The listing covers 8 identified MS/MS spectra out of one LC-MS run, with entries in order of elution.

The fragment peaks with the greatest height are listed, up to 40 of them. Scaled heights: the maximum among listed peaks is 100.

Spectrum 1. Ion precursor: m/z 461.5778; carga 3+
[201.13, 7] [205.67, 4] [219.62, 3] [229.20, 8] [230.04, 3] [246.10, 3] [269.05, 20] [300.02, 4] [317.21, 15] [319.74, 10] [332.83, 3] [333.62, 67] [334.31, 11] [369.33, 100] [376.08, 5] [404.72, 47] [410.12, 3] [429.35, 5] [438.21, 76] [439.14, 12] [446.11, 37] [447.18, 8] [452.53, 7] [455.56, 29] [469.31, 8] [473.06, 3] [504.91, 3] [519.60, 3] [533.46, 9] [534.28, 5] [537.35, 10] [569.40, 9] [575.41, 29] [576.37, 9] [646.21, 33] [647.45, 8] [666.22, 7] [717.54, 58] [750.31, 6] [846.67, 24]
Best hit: [+229.1629]-AHVEAAEEAAR - 99%
Modifications: a TMT 6/10/11-plex tag on the N-terminus; Mass error: -2.7 ppm; Backbone bonds with an ion: 8 of 10; Protein's organism: Homo sapiens; Order not fixed by the main ion series: A1-H2, A10-R11
Fragment assignments:
[201.13, 7](unassigned) [205.67, 4](unassigned) [219.62, 3](b2^2) [229.20, 8](y2-NH3) [230.04, 3](unassigned) [246.10, 3](y2) [269.05, 20](b3^2) [300.02, 4](unassigned) [317.21, 15](y3) [319.74, 10](unassigned) [332.83, 3](unassigned) [333.62, 67](b4^2) [334.31, 11](unassigned) [369.33, 100](b5^2) [376.08, 5](unassigned) [404.72, 47](b6^2) [410.12, 3](unassigned) [429.35, 5](unassigned) [438.21, 76](b2) [439.14, 12](b2 M+1) [446.11, 37](y4) [447.18, 8](y4 M+1) [452.53, 7](unassigned) [455.56, 29](precursor-H2O^3) [469.31, 8](b7^2) [473.06, 3](unassigned) [504.91, 3](unassigned) [519.60, 3](unassigned) [533.46, 9](unassigned) [534.28, 5](unassigned) [537.35, 10](b3) [569.40, 9](b9^2) [575.41, 29](y5) [576.37, 9](y5 M+1) [646.21, 33](y6) [647.45, 8](unassigned) [666.22, 7](b4) [717.54, 58](y7) [750.31, 6](unassigned) [846.67, 24](unassigned)

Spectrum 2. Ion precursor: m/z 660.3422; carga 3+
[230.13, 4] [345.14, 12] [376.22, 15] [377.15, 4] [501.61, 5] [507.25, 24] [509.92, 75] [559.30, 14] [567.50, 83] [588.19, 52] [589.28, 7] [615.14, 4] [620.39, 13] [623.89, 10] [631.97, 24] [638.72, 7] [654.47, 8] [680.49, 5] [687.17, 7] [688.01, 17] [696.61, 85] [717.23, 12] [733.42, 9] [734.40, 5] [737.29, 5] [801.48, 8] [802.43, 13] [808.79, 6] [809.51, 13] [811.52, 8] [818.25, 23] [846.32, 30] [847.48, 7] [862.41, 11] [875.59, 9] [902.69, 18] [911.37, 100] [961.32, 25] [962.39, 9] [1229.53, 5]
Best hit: [+229.1629]-DQDEEDRELIMK[+229.1629] - 99%
Modifications: a TMT 6/10/11-plex tag on the N-terminus and a TMT 6/10/11-plex tag on K12; Mass error: -1.8 ppm; Backbone bonds with an ion: 10 of 11; Protein's organism: Homo sapiens; Order not fixed by the main ion series: Q2-D3
Fragment assignments:
[230.13, 4](unassigned) [345.14, 12](b1) [376.22, 15](y1) [377.15, 4](y1 M+1) [501.61, 5](unassigned) [507.25, 24](y2) [509.92, 75](y6^2) [559.30, 14](b7^2) [567.50, 83](y7^2) [588.19, 52](b3) [589.28, 7](b3 M+1) [615.14, 4](unassigned) [620.39, 13](y3) [623.89, 10](b8^2) [631.97, 24](y8^2) [638.72, 7](unassigned) [654.47, 8](precursor-H2O^3) [680.49, 5](b9^2) [687.17, 7](unassigned) [688.01, 17](unassigned) [696.61, 85](y9^2) [717.23, 12](b4) [733.42, 9](y4) [734.40, 5](y4 M+1) [737.29, 5](b10^2) [801.48, 8](unassigned) [802.43, 13](b11^2) [808.79, 6](y11-H2O^2) [809.51, 13](unassigned) [811.52, 8](unassigned) [818.25, 23](y11^2 or a5) [846.32, 30](b5) [847.48, 7](b5 M+1) [862.41, 11](y5) [875.59, 9](unassigned) [902.69, 18](unassigned) [911.37, 100](unassigned) [961.32, 25](b6) [962.39, 9](b6 M+1) [1229.53, 5](b8-NH3)

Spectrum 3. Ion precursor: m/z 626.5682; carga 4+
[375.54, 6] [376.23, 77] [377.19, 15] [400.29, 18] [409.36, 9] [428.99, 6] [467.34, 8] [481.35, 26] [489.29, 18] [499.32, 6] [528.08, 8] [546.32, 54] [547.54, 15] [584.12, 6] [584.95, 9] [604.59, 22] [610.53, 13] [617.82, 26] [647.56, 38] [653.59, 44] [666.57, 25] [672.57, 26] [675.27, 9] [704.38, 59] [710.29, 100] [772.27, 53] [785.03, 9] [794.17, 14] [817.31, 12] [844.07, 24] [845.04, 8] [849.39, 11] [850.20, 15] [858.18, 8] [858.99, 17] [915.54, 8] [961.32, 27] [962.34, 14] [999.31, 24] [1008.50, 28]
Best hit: [+229.1629]-NENTEGSPQEDGVELEGLK[+229.1629] - 90%
Modifications: a TMT 6/10/11-plex tag on the N-terminus and a TMT 6/10/11-plex tag on K19; Mass error: -2.2 ppm; Backbone bonds with an ion: 8 of 18; Protein's organism: Homo sapiens; Order not fixed by the main ion series: N1-E5, G6-S7, P8-V13
Fragment assignments:
[375.54, 6](unassigned) [376.23, 77](y1) [377.19, 15](y1 M+1) [400.29, 18](unassigned) [409.36, 9](unassigned) [428.99, 6](unassigned) [467.34, 8](unassigned) [481.35, 26](unassigned) [489.29, 18](y2) [499.32, 6](unassigned) [528.08, 8](unassigned) [546.32, 54](y3) [547.54, 15](unassigned) [584.12, 6](unassigned) [584.95, 9](b9-H2O^2) [604.59, 22](unassigned) [610.53, 13](unassigned) [617.82, 26](unassigned) [647.56, 38](unassigned) [653.59, 44](unassigned) [666.57, 25](unassigned) [672.57, 26](unassigned) [675.27, 9](y4) [704.38, 59](unassigned) [710.29, 100](unassigned) [772.27, 53](y12^2) [785.03, 9](b13-H2O^2) [794.17, 14](b13^2) [817.31, 12](b5) [844.07, 24](y14^2) [845.04, 8](unassigned) [849.39, 11](b14-H2O^2) [850.20, 15](unassigned) [858.18, 8](b14^2) [858.99, 17](unassigned) [915.54, 8](unassigned) [961.32, 27](b7) [962.34, 14](b7 M+1) [999.31, 24](unassigned) [1008.50, 28](unassigned)

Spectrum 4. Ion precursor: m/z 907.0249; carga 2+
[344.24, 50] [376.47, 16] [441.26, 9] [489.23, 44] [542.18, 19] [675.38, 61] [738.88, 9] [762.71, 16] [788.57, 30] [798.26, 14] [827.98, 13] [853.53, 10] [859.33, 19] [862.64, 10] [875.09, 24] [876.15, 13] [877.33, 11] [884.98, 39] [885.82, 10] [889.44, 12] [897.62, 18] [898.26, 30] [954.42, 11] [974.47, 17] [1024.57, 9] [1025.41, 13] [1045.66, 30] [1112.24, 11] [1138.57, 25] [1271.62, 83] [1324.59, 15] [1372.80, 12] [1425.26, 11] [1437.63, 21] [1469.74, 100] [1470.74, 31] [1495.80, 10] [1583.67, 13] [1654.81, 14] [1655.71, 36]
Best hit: [+229.1629]-NPTPESVAIGELK[+229.1629] - 99%
Modifications: a TMT 6/10/11-plex tag on the N-terminus and a TMT 6/10/11-plex tag on K13; Mass error: -2.5 ppm; Backbone bonds with an ion: 9 of 12; Protein's organism: Homo sapiens; Order not fixed by the main ion series: P4-E5, S6-V7, G10-E11
Fragment assignments:
[344.24, 50](b1) [376.47, 16](unassigned) [441.26, 9](b2) [489.23, 44](y2) [542.18, 19](b3) [675.38, 61](y4) [738.88, 9](unassigned) [762.71, 16](unassigned) [788.57, 30](y5) [798.26, 14](unassigned) [827.98, 13](unassigned) [853.53, 10](unassigned) [859.33, 19](y6) [862.64, 10](unassigned) [875.09, 24](unassigned) [876.15, 13](unassigned) [877.33, 11](unassigned) [884.98, 39](unassigned) [885.82, 10](unassigned) [889.44, 12](unassigned) [897.62, 18](unassigned) [898.26, 30](precursor-H2O^2) [954.42, 11](b7) [974.47, 17](unassigned) [1024.57, 9](unassigned) [1025.41, 13](b8) [1045.66, 30](y8) [1112.24, 11](unassigned) [1138.57, 25](b9) [1271.62, 83](y10) [1324.59, 15](b11) [1372.80, 12](y11) [1425.26, 11](unassigned) [1437.63, 21](b12) [1469.74, 100](y12) [1470.74, 31](y12 M+1) [1495.80, 10](unassigned) [1583.67, 13](unassigned) [1654.81, 14](unassigned) [1655.71, 36](unassigned)

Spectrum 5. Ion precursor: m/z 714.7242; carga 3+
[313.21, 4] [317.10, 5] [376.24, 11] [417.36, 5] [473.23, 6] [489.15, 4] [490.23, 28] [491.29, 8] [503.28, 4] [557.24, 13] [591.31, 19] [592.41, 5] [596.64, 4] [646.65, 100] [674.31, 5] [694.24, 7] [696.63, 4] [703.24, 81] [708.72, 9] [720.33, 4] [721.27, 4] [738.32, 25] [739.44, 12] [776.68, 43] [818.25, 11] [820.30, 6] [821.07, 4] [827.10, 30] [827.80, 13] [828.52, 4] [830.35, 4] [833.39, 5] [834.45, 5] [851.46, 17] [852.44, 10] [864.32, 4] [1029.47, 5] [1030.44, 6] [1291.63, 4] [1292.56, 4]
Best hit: [+229.1629]-SPSQGGSFSQVIFTNK[+229.1629] - 99%
Modifications: a TMT 6/10/11-plex tag on the N-terminus and a TMT 6/10/11-plex tag on K16; Mass error: -0.7 ppm; Backbone bonds with an ion: 9 of 15; Protein's organism: Homo sapiens; Order not fixed by the main ion series: P2-S7, S9-Q10
Fragment assignments:
[313.21, 4](unassigned) [317.10, 5](b1) [376.24, 11](y1) [417.36, 5](unassigned) [473.23, 6](unassigned) [489.15, 4](b8^2) [490.23, 28](y2) [491.29, 8](y2 M+1) [503.28, 4](unassigned) [557.24, 13](unassigned) [591.31, 19](y3) [592.41, 5](y3 M+1) [596.64, 4](b10^2) [646.65, 100](b11^2) [674.31, 5](unassigned) [694.24, 7](unassigned) [696.63, 4](unassigned) [703.24, 81](b12^2) [708.72, 9](precursor-H2O^3) [720.33, 4](unassigned) [721.27, 4](unassigned) [738.32, 25](y4) [739.44, 12](y4 M+1) [776.68, 43](b13^2) [818.25, 11](b14-H2O^2 or b14-NH3^2) [820.30, 6](unassigned) [821.07, 4](unassigned) [827.10, 30](b14^2) [827.80, 13](unassigned) [828.52, 4](unassigned) [830.35, 4](b7) [833.39, 5](y5-H2O) [834.45, 5](unassigned) [851.46, 17](y5) [852.44, 10](y5 M+1) [864.32, 4](unassigned) [1029.47, 5](unassigned) [1030.44, 6](unassigned) [1291.63, 4](b11) [1292.56, 4](unassigned)

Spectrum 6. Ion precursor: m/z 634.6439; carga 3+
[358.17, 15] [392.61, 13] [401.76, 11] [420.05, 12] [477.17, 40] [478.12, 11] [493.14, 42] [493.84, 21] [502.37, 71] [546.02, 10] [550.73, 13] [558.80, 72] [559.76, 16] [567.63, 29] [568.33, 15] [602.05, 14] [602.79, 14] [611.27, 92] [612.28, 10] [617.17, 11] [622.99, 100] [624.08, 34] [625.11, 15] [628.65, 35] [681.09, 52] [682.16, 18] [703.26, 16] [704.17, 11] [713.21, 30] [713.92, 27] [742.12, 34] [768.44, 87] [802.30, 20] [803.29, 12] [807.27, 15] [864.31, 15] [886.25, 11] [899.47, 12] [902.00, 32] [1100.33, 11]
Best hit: [+229.1629]-QPFTVNSMSGFGMNR - 99%
Modifications: a TMT 6/10/11-plex tag on the N-terminus; Mass error: -1.5 ppm; Backbone bonds with an ion: 11 of 14; Protein's organism: Homo sapiens; Order not fixed by the main ion series: P2-T4, G10-F11
Fragment assignments:
[358.17, 15](b1) [392.61, 13](unassigned) [401.76, 11](unassigned) [420.05, 12](y3) [477.17, 40](y4) [478.12, 11](y4 M+1) [493.14, 42](unassigned) [493.84, 21](y9^2) [502.37, 71](b7^2) [546.02, 10](unassigned) [550.73, 13](y10^2) [558.80, 72](b8-H2O^2) [559.76, 16](unassigned) [567.63, 29](b8^2) [568.33, 15](unassigned) [602.05, 14](b3 or b9-H2O^2) [602.79, 14](unassigned) [611.27, 92](b9^2) [612.28, 10](unassigned) [617.17, 11](unassigned) [622.99, 100](unassigned) [624.08, 34](unassigned) [625.11, 15](unassigned) [628.65, 35](precursor-H2O^3) [681.09, 52](y6) [682.16, 18](y6 M+1) [703.26, 16](b4) [704.17, 11](unassigned) [713.21, 30](b11^2) [713.92, 27](unassigned) [742.12, 34](b12^2) [768.44, 87](y7) [802.30, 20](b5) [803.29, 12](b5 M+1) [807.27, 15](b13^2) [864.31, 15](b14^2) [886.25, 11](unassigned) [899.47, 12](y8 or b6-NH3) [902.00, 32](unassigned) [1100.33, 11](y10)

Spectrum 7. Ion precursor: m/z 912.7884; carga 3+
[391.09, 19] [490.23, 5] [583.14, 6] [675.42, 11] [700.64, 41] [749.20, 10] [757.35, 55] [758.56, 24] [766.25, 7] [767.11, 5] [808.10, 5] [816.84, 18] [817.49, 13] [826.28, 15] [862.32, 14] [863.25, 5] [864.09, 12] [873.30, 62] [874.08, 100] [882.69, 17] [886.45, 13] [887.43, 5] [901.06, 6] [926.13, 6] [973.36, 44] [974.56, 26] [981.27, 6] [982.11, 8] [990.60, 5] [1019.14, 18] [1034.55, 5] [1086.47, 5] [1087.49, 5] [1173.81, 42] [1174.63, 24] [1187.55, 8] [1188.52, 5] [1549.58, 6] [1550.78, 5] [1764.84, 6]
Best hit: [+229.1629]-SM[+15.9949]ADVLGDGGNSSLTISEGPIVSER - 90%
Modifications: a TMT 6/10/11-plex tag on the N-terminus and oxidation on M2; Mass error: -1.9 ppm; Backbone bonds with an ion: 12 of 24; Protein's organism: Homo sapiens; Order not fixed by the main ion series: S1-V5, G7-D8, G9-S12, S13-L14, P20-I21, S23-R25
Fragment assignments:
[391.09, 19](y3) [490.23, 5](y4) [583.14, 6](unassigned) [675.42, 11](b12^2) [700.64, 41](unassigned) [749.20, 10](b5) [757.35, 55](y7) [758.56, 24](unassigned) [766.25, 7](b14-H2O^2) [767.11, 5](unassigned) [808.10, 5](unassigned) [816.84, 18](b15-H2O^2) [817.49, 13](unassigned) [826.28, 15](b15^2) [862.32, 14](b6) [863.25, 5](b6 M+1) [864.09, 12](unassigned) [873.30, 62](b16-H2O^2) [874.08, 100](unassigned) [882.69, 17](b16^2) [886.45, 13](y8) [887.43, 5](y8 M+1) [901.06, 6](unassigned) [926.13, 6](b17^2) [973.36, 44](y9) [974.56, 26](y9 M+1) [981.27, 6](b18-H2O^2) [982.11, 8](unassigned) [990.60, 5](b18^2) [1019.14, 18](b19^2) [1034.55, 5](b8) [1086.47, 5](y10) [1087.49, 5](y10 M+1) [1173.81, 42](b22^2) [1174.63, 24](unassigned) [1187.55, 8](y11) [1188.52, 5](y11 M+1) [1549.58, 6](b14) [1550.78, 5](unassigned) [1764.84, 6](unassigned)

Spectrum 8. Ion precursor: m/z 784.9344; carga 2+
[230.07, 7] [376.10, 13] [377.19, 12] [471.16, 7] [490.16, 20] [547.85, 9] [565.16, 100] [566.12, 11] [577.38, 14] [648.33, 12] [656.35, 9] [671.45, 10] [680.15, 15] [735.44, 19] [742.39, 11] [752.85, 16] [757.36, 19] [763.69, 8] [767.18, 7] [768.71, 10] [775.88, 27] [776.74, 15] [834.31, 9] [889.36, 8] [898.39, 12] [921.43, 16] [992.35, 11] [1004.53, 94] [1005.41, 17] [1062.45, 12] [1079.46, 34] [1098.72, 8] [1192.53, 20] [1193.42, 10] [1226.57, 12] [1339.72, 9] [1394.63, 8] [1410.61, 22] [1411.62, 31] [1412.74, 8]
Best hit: [+229.1629]-FISAWNNMK[+229.1629] - 99%
Modifications: a TMT 6/10/11-plex tag on the N-terminus and a TMT 6/10/11-plex tag on K9; Mass error: -2.8 ppm; Backbone bonds with an ion: 7 of 8; Protein's organism: Homo sapiens; Order not fixed by the main ion series: none
Fragment assignments:
[230.07, 7](unassigned) [376.10, 13](y1) [377.19, 12](b1) [471.16, 7](unassigned) [490.16, 20](b2 or y2-NH3) [547.85, 9](unassigned) [565.16, 100](unassigned) [566.12, 11](unassigned) [577.38, 14](b3) [648.33, 12](b4) [656.35, 9](unassigned) [671.45, 10](unassigned) [680.15, 15](unassigned) [735.44, 19](y4) [742.39, 11](unassigned) [752.85, 16](unassigned) [757.36, 19](unassigned) [763.69, 8](unassigned) [767.18, 7](unassigned) [768.71, 10](unassigned) [775.88, 27](precursor-H2O^2) [776.74, 15](unassigned) [834.31, 9](b5) [889.36, 8](unassigned) [898.39, 12](unassigned) [921.43, 16](y5) [992.35, 11](y6) [1004.53, 94](unassigned) [1005.41, 17](unassigned) [1062.45, 12](b7) [1079.46, 34](y7) [1098.72, 8](unassigned) [1192.53, 20](y8) [1193.42, 10](unassigned) [1226.57, 12](unassigned) [1339.72, 9](unassigned) [1394.63, 8](unassigned) [1410.61, 22](unassigned) [1411.62, 31](unassigned) [1412.74, 8](unassigned)

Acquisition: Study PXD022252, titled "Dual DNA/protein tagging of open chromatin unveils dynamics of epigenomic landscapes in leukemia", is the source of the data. Organism of origin: Homo sapiens. The study introduces iDAPT, a combined transposase/peroxidase method that tags DNA and proteins at accessible chromatin, and uses iDAPT-MS to identify proteins bound to open chromatin. It was applied to human leukemia cell lines, including granulocytic differentiation of acute promyelocytic leukemia cells. Conditions are multiplexed by TMT labelling within each run. Sample details: material: nuclear lysate; extract: streptavidin enrichment of biotin-tagged chromatin proteins. Proteolysis was carried out with trypsin. MS2 spectra: CID, acquired on LTQ Orbitrap. Fragment masses are of low resolution, good to about 0.5 m/z.